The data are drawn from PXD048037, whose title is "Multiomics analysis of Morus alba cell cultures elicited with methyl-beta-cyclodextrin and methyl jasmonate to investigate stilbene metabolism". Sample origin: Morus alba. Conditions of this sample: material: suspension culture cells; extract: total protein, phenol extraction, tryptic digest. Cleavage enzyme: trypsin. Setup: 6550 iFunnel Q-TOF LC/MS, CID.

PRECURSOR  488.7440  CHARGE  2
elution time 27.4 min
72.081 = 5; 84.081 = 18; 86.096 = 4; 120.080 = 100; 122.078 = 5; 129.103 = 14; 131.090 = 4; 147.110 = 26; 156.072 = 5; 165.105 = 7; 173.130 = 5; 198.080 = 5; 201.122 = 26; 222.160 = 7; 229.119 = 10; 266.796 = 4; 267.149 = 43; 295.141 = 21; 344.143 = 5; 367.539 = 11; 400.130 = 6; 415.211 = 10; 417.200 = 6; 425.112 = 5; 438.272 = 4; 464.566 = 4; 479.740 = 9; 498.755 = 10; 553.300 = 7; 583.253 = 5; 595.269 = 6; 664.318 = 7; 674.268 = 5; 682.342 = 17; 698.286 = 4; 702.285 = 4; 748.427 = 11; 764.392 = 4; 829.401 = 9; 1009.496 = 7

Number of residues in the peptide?
7 residues in total.

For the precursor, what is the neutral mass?
Neutral mass: 975.473 Da; formula: (m/z − 1.00728) × 2.

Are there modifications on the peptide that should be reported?
No.

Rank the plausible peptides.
{"FFEDYKK": "confident, 99%"}

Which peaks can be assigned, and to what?
84.081 -> K-17 immonium; 120.080 -> F immonium; 129.103 -> y1-18; 147.110 -> y1; 267.149 -> a2; 295.141 -> b2; 415.211 -> y6^2; 438.272 -> y3; 479.740 -> precursor-18^2; 553.300 -> y4; 664.318 -> y5-18; 682.342 -> y5; 702.285 -> b5; 829.401 -> y6

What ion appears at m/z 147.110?
The signal at m/z 147.110 corresponds to y1, namely the last residue (K), charge 1+.

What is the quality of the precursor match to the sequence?
The expected m/z is 488.7424, making the error +3.3 ppm.